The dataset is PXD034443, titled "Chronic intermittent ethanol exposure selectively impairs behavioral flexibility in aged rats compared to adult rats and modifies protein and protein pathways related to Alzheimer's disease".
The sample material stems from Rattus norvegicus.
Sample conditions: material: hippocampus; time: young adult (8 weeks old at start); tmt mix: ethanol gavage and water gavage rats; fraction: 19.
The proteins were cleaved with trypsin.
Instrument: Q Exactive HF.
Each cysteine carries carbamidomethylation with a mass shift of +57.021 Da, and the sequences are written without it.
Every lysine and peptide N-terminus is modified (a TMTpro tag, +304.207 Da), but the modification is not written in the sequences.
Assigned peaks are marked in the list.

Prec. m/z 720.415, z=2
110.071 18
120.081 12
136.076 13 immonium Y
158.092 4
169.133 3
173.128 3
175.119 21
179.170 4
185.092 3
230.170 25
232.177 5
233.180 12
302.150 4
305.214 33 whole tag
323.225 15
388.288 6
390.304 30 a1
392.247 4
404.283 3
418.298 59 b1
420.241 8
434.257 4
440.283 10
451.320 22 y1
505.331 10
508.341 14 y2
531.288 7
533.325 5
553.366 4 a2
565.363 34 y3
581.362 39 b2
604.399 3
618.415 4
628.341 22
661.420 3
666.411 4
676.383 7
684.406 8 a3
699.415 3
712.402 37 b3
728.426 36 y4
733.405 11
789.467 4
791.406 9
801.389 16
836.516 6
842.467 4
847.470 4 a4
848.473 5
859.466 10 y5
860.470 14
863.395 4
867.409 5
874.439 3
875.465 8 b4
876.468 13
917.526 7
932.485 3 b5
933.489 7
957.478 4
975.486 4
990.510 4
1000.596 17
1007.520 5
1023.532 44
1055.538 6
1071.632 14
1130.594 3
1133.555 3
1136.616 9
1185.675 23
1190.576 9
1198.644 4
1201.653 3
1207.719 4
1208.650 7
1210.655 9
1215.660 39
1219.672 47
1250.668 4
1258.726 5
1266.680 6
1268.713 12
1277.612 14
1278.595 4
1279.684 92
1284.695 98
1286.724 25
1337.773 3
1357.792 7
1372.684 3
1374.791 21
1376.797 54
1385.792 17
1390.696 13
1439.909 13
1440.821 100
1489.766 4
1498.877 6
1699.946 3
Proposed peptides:
- IYMYGGK (99%)
Formula: C55[13C]14H108N10[15N]4O16S
Explained intensity: 24%
Cleavages seen: 6 of 6
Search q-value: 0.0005
Protein match: Attractin (Atrn, Q99J86)
Protein positions: 407-413
Species: Rattus norvegicus
Neutral mass: 1438.815 Da
Stretches of unproven order: none